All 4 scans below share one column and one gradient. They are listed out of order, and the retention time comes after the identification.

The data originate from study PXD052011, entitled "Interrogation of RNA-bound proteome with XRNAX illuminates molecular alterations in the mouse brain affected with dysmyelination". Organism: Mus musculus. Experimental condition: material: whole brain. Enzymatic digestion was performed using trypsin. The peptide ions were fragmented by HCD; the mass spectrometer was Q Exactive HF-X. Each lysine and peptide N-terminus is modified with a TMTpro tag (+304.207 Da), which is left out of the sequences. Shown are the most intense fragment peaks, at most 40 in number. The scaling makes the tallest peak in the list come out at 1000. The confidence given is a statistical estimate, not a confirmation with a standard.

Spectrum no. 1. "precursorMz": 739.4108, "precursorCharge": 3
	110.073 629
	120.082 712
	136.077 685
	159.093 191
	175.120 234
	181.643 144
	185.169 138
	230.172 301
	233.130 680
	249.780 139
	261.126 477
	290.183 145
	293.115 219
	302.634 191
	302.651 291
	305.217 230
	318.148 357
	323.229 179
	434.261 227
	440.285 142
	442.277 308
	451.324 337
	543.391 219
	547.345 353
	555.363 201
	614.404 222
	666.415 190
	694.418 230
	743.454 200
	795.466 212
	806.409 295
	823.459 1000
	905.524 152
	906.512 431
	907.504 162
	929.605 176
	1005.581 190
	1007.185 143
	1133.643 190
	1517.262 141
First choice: ELFEPYGAVYQ[Deamidated]INVLR
Confidence: very likely, 95%
Assignments: 823.459 [b4], 120.082 [immonium F], 136.077 [immonium Y], 233.130 [int(PY-CO)], 261.126 [int(PY)], 906.512 [y7], 318.148 [int(PYG)], 547.345 [b2], 175.120 [y1], 305.217 [cleaved tag], 694.418 [b3], 434.261 [b1], 614.404 [y5], 293.115 [int(YQ[Deamidated])], 795.466 [a4], 743.454 [y6], 1005.581 [y8], 1133.643 [y10], 666.415 [a3]
tR = 104.7 min

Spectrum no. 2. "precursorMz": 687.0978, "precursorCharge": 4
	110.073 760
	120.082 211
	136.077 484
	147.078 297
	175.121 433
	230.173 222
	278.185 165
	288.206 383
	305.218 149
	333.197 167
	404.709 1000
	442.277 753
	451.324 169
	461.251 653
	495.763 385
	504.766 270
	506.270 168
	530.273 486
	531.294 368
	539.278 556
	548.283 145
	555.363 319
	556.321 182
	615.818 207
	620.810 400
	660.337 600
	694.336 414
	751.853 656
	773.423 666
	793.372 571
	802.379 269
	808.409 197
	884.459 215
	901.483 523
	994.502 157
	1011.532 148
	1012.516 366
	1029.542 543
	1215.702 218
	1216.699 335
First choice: HNHDLSSYQ[Deamidated]DTIQQLENELR
Confidence: very likely, 95%
Assignments: 404.709 [b4 2+], 110.073 [immonium H], 442.277 [b1], 773.423 [y6], 751.853 [b10 2+], 461.251 [b5 2+], 660.337 [y5], 793.372 [b11-H2O 2+], 539.278 [b7-H2O 2+], 1029.542 [y8], 901.483 [y7], 136.077 [immonium Y], 175.121 [y1], 694.336 [b9 2+], 620.810 [b8-H2O 2+], 495.763 [b6-H2O 2+], 288.206 [y2], 531.294 [y4], 1012.516 [y8-NH3], 504.766 [b6 2+], 802.379 [b11 2+], 884.459 [y7-NH3], 808.409 [b4], 556.321 [b2], 506.270 [y8-H2O 2+], 305.218 [cleaved tag], 1011.532 [y8-H2O], 548.283 [b7 2+]
tR = 81.8 min

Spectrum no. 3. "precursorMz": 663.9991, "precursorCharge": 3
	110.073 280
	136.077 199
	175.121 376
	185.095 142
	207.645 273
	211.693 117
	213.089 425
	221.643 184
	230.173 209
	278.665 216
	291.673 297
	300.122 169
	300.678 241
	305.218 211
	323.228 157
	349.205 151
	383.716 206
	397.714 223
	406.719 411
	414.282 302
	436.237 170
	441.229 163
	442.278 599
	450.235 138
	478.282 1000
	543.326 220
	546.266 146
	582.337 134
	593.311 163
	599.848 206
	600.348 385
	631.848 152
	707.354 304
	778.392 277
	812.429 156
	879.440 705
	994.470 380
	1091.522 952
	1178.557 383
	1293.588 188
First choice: HTGPN[Deamidated]SPDTANDGFVR
Confidence: near certain, 99%
Assignments: 478.282 [y4], 1091.522 [y10], 879.440 [y8], 442.278 [b1], 213.089 [int(PN[Deamidated])], 406.719 [b5 2+], 600.348 [b3], 1178.557 [y11], 994.470 [y9], 175.121 [y1], 707.354 [y6], 414.282 [a1], 291.673 [b3-H2O 2+], 110.073 [immonium H], 778.392 [y7], 300.678 [b3 2+], 397.714 [b5-H2O 2+], 543.326 [b2], 305.218 [cleaved tag], 1293.588 [y12], 221.643 [b1 2+], 300.122 [int(PN[Deamidated]S)], 593.311 [y5], 441.229 [b6-H2O 2+], 812.429 [b5], 349.205 [b4 2+], 546.266 [y10 2+], 185.095 [int(SP)], 450.235 [b6 2+], 582.337 [b3-H2O]
tR = 39.7 min

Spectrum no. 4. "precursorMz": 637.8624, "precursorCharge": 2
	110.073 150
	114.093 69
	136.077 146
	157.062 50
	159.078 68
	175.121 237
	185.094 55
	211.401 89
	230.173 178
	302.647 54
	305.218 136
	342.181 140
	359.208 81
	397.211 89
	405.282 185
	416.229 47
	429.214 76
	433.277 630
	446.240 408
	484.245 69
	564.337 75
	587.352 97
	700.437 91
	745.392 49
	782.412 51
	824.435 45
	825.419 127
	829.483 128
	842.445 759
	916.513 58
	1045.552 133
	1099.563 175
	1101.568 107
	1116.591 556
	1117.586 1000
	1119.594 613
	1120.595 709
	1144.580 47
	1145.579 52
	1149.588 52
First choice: QPGIQ[Deamidated]SPSR
Confidence: near certain, 99%
Assignments: 842.445 [y8], 433.277 [b1], 446.240 [y4], 175.121 [y1], 405.282 [a1], 342.181 [y3-NH3], 305.218 [cleaved tag], 829.483 [b5], 825.419 [y8-NH3], 587.352 [b3], 700.437 [b4], 397.211 [int(PGIQ[Deamidated])], 359.208 [y3], 429.214 [y4-NH3], 484.245 [int(PGIQ[Deamidated]S)], 916.513 [b6], 745.392 [y7], 824.435 [y8-H2O]
tR = 34.2 min